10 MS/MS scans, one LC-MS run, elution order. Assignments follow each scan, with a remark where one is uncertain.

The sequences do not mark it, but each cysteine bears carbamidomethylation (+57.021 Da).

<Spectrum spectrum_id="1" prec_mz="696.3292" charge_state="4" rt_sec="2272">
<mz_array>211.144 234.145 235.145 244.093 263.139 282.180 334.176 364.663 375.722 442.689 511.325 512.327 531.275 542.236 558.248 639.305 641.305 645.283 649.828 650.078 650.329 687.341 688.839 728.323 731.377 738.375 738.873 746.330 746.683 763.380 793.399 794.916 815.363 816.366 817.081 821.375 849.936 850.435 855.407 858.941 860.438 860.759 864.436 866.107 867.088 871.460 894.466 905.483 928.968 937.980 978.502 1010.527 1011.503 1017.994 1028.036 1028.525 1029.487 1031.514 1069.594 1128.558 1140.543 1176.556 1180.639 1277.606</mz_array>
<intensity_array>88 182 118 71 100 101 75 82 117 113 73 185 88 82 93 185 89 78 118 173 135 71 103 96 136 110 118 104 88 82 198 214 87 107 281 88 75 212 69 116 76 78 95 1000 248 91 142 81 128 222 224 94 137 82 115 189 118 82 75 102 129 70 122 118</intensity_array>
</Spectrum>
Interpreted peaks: y2 +SK 234.145, y7 763.380, y8 +T 864.436, y9 +F 1011.503, y10 +E 1140.543, y11 +H 1277.606, y11(2+) 639.305, y12(2+) +V 688.839, y13(2+) +V 738.375, y14(2+) +L 794.916, y15(2+) +Q 858.941, y16(2+) +A 894.466, y17(2+) +S 937.980, y18(2+) +C 1017.994, y21(2+) +EST 1176.556, b2 +NE 244.093, b5 +KGE 558.248, b6 +S 645.283, b7 +T 746.330, y15-H2O(2+) 849.936, y15-NH3(2+) 850.435, y17-H2O(2+) 928.968, b7-H2O 728.323, b7-H2O(2+) 364.663, y13(2+) 13C 738.873
Peptide: NEKGESTCSAQLVVHEFTTEEAVSK selected as M+2
Estimated probability: 0.90
Molecular formula: C116H186N32O45S; Source protein: Obscurin (PSYICH_LOCUS8494, A0A9P0GFX6); Precursor neutral mass: 2781.288 Da (M+2 peak)

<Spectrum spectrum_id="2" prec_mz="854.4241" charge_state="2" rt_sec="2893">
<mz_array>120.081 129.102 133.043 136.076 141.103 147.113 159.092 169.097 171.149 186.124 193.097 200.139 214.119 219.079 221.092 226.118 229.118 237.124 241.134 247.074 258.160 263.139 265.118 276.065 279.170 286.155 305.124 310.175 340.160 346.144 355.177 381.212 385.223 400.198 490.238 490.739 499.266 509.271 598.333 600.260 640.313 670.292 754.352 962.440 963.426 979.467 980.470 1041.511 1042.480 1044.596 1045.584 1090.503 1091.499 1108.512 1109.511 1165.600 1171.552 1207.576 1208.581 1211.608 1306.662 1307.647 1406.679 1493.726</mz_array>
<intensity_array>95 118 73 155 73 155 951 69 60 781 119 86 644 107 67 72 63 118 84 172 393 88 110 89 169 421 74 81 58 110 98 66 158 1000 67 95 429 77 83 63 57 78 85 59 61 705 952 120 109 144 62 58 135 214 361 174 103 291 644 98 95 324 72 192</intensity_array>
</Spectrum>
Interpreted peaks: y1 +K 147.113, y2 +Y 310.175, y3 +A 381.212, y4 +Q 509.271, y5 +M 640.313, y6 +N 754.352, y8 +PQ 979.467, y8(2+) 490.238, y9 +E 1108.512, y10 +V 1207.576, y11 +V 1306.662, b2 +NV 214.119, b3 +W 400.198, b4 +V 499.266, b5 +V 598.333, y1-H2O 129.102, y8-NH3 962.440, y9-H2O 1090.503, a2 186.124, internal PQ 226.118, internal VE 229.118, internal VW-CO 258.160, internal VW 286.155, internal PQN 340.160, internal VWV 385.223, imm. Y 136.076, imm. W 159.092, y8(2+) 13C 490.739, y8 13C 980.470, y9-H2O 13C 1091.499, y9 13C 1109.511, y10 13C 1208.581
Peptide: NVWVVEPQNMQAYK selected as M+2
Estimated probability: 0.99
Molecular formula: C77H116N20O22S; Source protein: Vitellogenin (PSYICH_LOCUS4159, A0A9P0GA57); Precursor neutral mass: 1706.834 Da (M+2 peak)

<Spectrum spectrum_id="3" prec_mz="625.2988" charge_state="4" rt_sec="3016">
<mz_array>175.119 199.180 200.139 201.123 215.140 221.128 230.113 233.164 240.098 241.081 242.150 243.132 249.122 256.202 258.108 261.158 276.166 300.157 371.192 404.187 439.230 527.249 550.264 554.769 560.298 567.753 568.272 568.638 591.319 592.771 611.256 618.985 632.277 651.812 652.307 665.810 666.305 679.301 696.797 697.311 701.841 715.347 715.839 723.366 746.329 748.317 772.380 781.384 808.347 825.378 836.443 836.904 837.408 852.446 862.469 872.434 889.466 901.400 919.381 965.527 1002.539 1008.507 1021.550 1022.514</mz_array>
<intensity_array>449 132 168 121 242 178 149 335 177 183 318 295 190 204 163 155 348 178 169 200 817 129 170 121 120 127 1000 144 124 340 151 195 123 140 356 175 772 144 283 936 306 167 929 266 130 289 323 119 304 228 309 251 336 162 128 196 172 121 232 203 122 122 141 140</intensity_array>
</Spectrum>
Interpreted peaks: y1 +R 175.119, y4 +FEC 611.256, y5 +H 748.317, y9(2+) 567.753, y10(2+) +E 632.277, y11(2+) +E 696.797, y12(2+) +V 746.329, b2 +FI 261.158, y7-NH3 901.400, a2 233.164
Peptide: FITQIESSTVEESEAVHFECR
Estimated probability: 0.85
Molecular formula: C107H164N28O39S; Mass error: +9.2 ppm; Source protein: Titin (PSYICH_LOCUS13344, A0A9P0D1M7); Precursor neutral mass: 2497.166 Da

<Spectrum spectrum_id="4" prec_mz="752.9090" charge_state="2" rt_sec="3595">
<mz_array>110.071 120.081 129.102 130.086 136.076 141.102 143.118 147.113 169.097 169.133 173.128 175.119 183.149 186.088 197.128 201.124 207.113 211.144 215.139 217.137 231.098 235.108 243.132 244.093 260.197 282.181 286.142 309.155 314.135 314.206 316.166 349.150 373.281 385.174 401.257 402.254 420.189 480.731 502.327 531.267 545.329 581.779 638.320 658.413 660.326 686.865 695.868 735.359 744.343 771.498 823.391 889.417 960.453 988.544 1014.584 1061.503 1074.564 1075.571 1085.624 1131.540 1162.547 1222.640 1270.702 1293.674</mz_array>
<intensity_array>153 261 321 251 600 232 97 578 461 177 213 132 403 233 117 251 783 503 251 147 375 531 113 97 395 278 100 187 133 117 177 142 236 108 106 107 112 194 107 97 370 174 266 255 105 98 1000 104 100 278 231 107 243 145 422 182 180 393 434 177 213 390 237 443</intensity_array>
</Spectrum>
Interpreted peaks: y1 +K 147.113, y2 +I 260.197, y3 +I 373.281, y5 +GD 545.329, y6 +L 658.413, y7 +L 771.498, y9 +N(deam)Q 1014.584, y10 +A 1085.624, y12 +GQ 1270.702, b2 +AY 235.108, b4 +GQ 420.189, y1-H2O 129.102, y1-NH3 130.086, a2 207.113, internal LGD 286.142, internal YGQ 349.150, imm. Y 136.076
Peptide: AYGQAN(deam)QLLGDIIK
Estimated probability: 0.60
Next best: AYGQANQ(deam)LLGDIIK (0.30)
Source protein: Pyruvate carboxylase (PSYICH_LOCUS11609, A0A9P0CYZ9); Precursor neutral mass: 1503.803 Da

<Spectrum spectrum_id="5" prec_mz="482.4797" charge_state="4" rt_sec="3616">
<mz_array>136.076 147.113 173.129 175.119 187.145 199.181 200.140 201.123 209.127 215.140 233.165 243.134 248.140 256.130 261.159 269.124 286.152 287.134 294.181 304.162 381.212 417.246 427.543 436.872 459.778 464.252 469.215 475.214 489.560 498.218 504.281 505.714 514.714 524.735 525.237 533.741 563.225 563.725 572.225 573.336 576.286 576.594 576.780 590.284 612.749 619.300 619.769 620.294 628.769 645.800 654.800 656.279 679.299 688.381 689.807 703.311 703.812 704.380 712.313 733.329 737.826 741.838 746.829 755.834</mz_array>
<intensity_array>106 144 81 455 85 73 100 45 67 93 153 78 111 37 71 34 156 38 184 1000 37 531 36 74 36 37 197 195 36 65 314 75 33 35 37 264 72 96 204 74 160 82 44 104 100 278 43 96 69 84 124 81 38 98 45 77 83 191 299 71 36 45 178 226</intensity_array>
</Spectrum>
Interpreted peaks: y1 +R 175.119, y2 +E 304.162, y3 +L 417.246, y3(2+) 209.127, y4 +S 504.281, y5 +D 619.300, y8(2+) +E(ca)LE 514.714, y9(2+) +D 572.225, y10(2+) +L 628.769, y11(2+) +T 679.299, b2 +AK 200.140, b9(2+) 533.741, b10(2+) +L 590.284, b11(2+) +E 654.800, b12(2+) +D 712.313, b13(2+) +S 755.834, y2-H2O 286.152, y2-NH3 287.134, y8-H2O(2+) 505.714, y9-H2O(2+) 563.225, y10-H2O(2+) 619.769, b9-H2O(2+) 524.735, b11-H2O(2+) 645.800, b12-H2O(2+) 703.311, b12-NH3(2+) 703.812, b13-H2O(2+) 746.829, internal SL-CO 173.129, internal TL-CO 187.145, internal SL 201.123, internal TL 215.140, internal LE 243.134, b9-H2O(2+) 13C 525.237, y9-H2O(2+) 13C 563.725
Peptide: AKLEQTLDELEDSLER plus a calcium ion in place of two protons (+37.947 Da), site not determined
Estimated probability: 0.90
Source protein: Myosin heavy chain, muscle (PSYICH_LOCUS1747, A0A9P0CBR1); Precursor neutral mass: 1925.890 Da

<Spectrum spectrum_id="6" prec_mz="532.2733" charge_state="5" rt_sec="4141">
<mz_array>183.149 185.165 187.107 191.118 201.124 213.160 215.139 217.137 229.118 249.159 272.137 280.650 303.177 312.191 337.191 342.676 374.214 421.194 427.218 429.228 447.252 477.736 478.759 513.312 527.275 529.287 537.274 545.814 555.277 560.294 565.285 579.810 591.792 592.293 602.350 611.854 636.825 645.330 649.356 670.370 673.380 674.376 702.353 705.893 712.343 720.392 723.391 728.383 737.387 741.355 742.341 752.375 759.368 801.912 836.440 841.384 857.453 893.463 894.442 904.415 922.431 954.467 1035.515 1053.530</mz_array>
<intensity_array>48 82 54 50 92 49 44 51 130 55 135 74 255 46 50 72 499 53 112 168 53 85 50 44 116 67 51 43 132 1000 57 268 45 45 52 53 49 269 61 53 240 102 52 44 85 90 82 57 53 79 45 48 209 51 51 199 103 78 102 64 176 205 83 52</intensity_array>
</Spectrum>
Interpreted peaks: y4 447.252, y6 +TT 649.356, y7 +A 720.392, y8 +H 857.453, y8(2+) 429.228, y9(2+) +V 478.759, y10(2+) +T 529.287, y11(2+) +T 579.810, y12(2+) +M 645.330, y14(2+) +AL 737.387, y15(2+) +E 801.912, b6 712.343, b7 +E 841.384, b7(2+) 421.194, b8 +I 954.467, b8(2+) 477.736, b9 +V 1053.530, b9(2+) 527.275, b10(2+) +E 591.792, y12-NH3(2+) 636.825, y14-H2O(2+) 728.383, b9-H2O 1035.515, b10(2+) 13C 592.293
Peptide: VVHDNFEIVEALMTTVHATTATQK selected as M+2
Estimated probability: 0.99
Molecular formula: C116H187N31O38S; Source protein: Glyceraldehyde-3-phosphate dehydrogenase (PSYICH_LOCUS6819, A0A9P0CQT7); Precursor neutral mass: 2656.330 Da (M+2 peak)

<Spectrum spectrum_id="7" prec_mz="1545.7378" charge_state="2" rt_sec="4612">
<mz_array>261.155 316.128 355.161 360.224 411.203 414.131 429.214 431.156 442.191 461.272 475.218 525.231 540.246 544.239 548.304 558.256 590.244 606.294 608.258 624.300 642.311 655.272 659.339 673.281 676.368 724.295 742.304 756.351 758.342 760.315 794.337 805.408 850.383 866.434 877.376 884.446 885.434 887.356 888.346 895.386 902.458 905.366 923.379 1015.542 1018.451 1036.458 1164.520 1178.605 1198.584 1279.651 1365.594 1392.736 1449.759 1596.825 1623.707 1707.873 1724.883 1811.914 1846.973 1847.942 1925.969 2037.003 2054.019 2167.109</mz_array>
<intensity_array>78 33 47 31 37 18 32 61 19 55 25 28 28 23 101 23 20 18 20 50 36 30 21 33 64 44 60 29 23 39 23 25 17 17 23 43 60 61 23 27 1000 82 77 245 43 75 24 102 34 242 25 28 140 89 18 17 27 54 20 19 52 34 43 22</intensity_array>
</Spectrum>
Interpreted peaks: y2 +NK 261.155, y3 +V 360.224, y4 +T 461.272, y5 +S 548.304, y6 +Q 676.368, y7 +E 805.408, y8 +P 902.458, y9 +L 1015.542, y10 +Y 1178.605, y11 +T 1279.651, y12 +I 1392.736, y13 +G 1449.759, y14 +F 1596.825, y15 +Q 1724.883, y16 +S 1811.914, y17 +N 1925.969, y18 +Q 2054.019, y19 +I 2167.109, b3 +ELW 429.214, b4 +E 558.256, b5 +D 673.281, b6 +S 760.315, b7 +Y 923.379, b8 +I 1036.458, b9 +Q 1164.520, b11 +NS 1365.594, y6-NH3 659.339, y8-H2O 884.446, y8-NH3 885.434, y15-NH3 1707.873, y18-NH3 2037.003, b3-H2O 411.203, b4-H2O 540.246, b5-H2O 655.272, b6-H2O 742.304, b7-H2O 905.366, b8-H2O 1018.451, b13-NH3 1623.707, a7 895.386, internal WE 316.128, internal PEQ 355.161, internal WED 431.156, internal PEQS 442.191, internal LWED 544.239, internal PEQSTV 642.311
Peptide: ELWEDSYIQNSQFGITYLPEQSTVNK selected as M+1
Estimated probability: 0.99
Molecular formula: C139H205N33O47; Source protein: Vitellogenin (PSYICH_LOCUS4159, A0A9P0GA57); Precursor neutral mass: 3089.461 Da (M+1 peak)

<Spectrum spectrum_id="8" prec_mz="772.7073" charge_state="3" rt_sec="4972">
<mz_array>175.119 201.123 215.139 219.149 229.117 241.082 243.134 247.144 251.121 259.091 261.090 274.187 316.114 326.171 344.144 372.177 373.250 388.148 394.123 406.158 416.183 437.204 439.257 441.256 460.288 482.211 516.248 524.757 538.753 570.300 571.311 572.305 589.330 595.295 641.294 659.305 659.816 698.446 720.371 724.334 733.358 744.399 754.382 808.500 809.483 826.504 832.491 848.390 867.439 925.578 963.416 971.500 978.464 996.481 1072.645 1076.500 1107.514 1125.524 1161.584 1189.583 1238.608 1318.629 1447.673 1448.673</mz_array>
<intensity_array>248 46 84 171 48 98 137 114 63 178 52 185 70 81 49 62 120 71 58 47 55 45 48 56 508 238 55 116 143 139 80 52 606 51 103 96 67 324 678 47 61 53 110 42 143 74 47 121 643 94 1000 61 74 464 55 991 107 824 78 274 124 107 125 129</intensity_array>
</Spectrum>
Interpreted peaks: y1 +R 175.119, y2 +V 274.187, y4 +SV 460.288, y5 +E 589.330, y6 +M 720.371, y7 +F 867.439, y8 +E 996.481, y9 +E 1125.524, y10 +I 1238.608, b4 441.256, b5 +E 570.300, b6 +Y 733.358, b7 +D 848.390, b8 +D 963.416, b8(2+) 482.211, b9 +L 1076.500, b9(2+) 538.753, b10 +I 1189.583, b10(2+) 595.295, b11 +E 1318.629, b11(2+) 659.816, b12 +E 1447.673, b12(2+) 724.334, y5-NH3 572.305, y8-H2O 978.464, y9-H2O 1107.514, b7-NH3(2+) 416.183, a10 1161.584, internal DL-CO 201.123, internal IE-CO 215.139, internal DL 229.117, internal EE-H2O 241.082, internal IE 243.134, internal EE 259.091, internal ME 261.090, internal DDL 344.144, internal IEE 372.177, internal EEF-H2O 388.148, internal YDD 394.123, internal EEF 406.158, b12 13C 1448.673
Peptide: VRGQEYDDLIEEFMESVVR selected as M+2
Estimated probability: 0.99
Molecular formula: C100H156N26O35S; Source protein: Malic enzyme (PSYICH_LOCUS2304, A0A9P0CJJ4); Precursor neutral mass: 2315.100 Da (M+2 peak)

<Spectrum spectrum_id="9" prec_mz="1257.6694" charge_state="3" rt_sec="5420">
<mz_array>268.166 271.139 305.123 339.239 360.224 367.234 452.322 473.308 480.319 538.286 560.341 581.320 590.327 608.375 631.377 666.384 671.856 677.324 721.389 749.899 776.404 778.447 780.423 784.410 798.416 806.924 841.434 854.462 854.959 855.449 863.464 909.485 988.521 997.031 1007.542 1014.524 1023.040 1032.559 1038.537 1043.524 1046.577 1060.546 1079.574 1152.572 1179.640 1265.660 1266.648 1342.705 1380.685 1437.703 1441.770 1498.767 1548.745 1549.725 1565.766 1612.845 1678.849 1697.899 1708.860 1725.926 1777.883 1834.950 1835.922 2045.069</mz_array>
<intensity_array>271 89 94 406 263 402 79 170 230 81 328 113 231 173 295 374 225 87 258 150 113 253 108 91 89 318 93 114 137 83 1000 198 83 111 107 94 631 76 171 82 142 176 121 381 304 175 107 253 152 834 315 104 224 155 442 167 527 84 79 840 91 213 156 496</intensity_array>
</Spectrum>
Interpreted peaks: y3 +NVK 360.224, y4 +L 473.308, y5 +S 560.341, y6 +A 631.377, y7 +F 778.447, y8 +M 909.485, y9 +E 1038.537, y10 +N 1152.572, y11 +I 1265.660, y12 +D 1380.685, y13 +G 1437.703, y14 +Q 1565.766, y15 +I 1678.849, y17 +GV 1834.950, y19 +PL 2045.069, y19(2+) 1023.040, y20(2+) +L 1079.574, b3 +KPL 339.239, b6 +PTE 666.384, b11 1179.640, b11(2+) 590.327, b12 +Y 1342.705, b12(2+) 671.856, b13 +V 1441.770, b13(2+) 721.389, b14(2+) +G 749.899, b15 +N 1612.845, b15(2+) 806.924, b16 +L 1725.926, b16(2+) 863.464, b20(2+) 1046.577, y14-NH3 1548.745, y19-NH3(2+) 1014.524, b11-H2O(2+) 581.320, b15-NH3(2+) 798.416, b16-H2O(2+) 854.462, b16-NH3(2+) 854.959, b19-NH3(2+) 988.521, internal PLG 268.166, internal VGN 271.139, internal PLGV 367.234, internal PLGVI 480.319, internal PLPTE 538.286, internal PLGVIQ 608.375
Peptide: KPLPTEPPFTAYVGNLPLGVIQGDINEMFASLNVK selected as M+1
Estimated probability: 0.99
Molecular formula: C174H273N41O50S; Source protein: RRM domain-containing protein (PSYICH_LOCUS8909, A0A9P0D034); Precursor neutral mass: 3769.986 Da (M+1 peak)

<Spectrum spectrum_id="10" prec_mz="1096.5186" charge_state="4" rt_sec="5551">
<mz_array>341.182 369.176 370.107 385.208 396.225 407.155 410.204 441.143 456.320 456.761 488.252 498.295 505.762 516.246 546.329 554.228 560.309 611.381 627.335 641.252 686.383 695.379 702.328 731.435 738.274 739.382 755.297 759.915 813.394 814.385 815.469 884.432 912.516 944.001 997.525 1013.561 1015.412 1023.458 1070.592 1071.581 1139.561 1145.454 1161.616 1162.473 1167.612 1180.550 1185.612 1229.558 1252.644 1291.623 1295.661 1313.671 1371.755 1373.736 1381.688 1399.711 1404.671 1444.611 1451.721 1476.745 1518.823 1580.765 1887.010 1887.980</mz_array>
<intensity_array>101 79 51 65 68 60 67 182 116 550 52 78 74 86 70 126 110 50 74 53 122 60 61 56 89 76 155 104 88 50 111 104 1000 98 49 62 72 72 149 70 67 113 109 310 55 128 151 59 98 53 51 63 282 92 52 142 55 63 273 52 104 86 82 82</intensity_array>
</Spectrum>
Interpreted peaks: y5 546.329, y8 +PTA 815.469, y9 +P 912.516, y9(2+) 456.761, y10 +T 1013.561, y11 +G 1070.592, y12 +D 1185.612, y13 +Q 1313.671, y14 +Y 1476.745, b5 641.252, b6 +N 755.297, b8 +PY 1015.412, b9 +F 1162.473, b13 1444.611, y12-H2O 1167.612, y13-H2O 1295.661, y26-NH3(2+) 1404.671, b6-NH3 738.274, b9-NH3 1145.454, internal PGGAI 396.225, internal YNE 407.155
Peptide: EGQYYNPYFPGGAISMAQALYNEVIEYQDGTPPTASQIAK selected as M+1
Estimated probability: 0.55
Next best: EGQYYNPYFPGGAISMAQALYN(deam)EVIEYQDGTPPTASQIAK (0.30)
Source protein: Cytochrome c1, heme protein, mitochondrial (PSYICH_LOCUS10182, A0A9P0D3K0); Precursor neutral mass: 4382.045 Da (M+1 peak)

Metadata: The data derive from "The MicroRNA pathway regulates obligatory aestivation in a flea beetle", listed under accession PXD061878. Organism of origin: Psylliodes chrysocephalus. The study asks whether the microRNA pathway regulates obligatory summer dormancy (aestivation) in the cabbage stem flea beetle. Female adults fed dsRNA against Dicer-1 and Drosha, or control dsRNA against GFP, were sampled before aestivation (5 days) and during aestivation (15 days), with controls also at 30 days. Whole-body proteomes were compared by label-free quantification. Recorded for this sample: material: whole body, adult females (pool of 4). The peptides come from proteins digested with trypsin. The peptide ions were fragmented by HCD; the mass spectrometer was Q Exactive.